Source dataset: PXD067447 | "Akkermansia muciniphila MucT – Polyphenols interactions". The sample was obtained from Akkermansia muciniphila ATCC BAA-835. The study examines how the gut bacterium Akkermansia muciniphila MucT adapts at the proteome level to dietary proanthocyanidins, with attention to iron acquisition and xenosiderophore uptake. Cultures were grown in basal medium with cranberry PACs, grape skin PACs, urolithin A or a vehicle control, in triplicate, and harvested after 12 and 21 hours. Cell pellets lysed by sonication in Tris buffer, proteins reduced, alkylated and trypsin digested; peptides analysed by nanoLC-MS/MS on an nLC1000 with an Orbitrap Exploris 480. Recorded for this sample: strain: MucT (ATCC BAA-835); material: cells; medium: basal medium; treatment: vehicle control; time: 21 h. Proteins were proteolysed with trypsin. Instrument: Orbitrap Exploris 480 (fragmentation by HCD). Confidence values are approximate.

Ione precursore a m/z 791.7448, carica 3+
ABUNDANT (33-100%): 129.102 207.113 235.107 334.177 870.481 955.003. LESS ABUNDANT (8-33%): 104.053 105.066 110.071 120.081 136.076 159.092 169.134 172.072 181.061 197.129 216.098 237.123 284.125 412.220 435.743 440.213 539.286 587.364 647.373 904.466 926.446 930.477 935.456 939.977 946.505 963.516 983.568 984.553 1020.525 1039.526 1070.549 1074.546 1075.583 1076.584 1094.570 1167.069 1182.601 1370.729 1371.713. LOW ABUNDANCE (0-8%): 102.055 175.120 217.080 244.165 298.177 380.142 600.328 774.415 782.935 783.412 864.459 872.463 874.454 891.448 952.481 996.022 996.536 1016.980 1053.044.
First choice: SFVMPADGVVSNWIPADGRVQK (90%)
Modifications: none | Elemental formula: C106H165N29O31S | Mass error: +7.5 ppm | Intensity explained: 51% | Bonds covered: 7 of 21 | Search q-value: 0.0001 | Taxon: Akkermansia muciniphila
Explained peaks: 870.481 -> y8, 235.107 -> b2, 334.177 -> b3, 129.102 -> y1-H2O, 207.113 -> a2, 955.003 -> y18(2+), 120.081 -> Imm-F, 587.364 -> y5, 159.092 -> Imm-W, 104.053 -> Imm-M, 1020.525 -> y19(2+), 983.568 -> y9, 440.213 -> int. PADGV, 435.743 -> y8(2+), 1370.729 -> y12, 946.505 -> y18-NH3(2+), 284.125 -> int. PAD, 539.286 -> int. PADGVV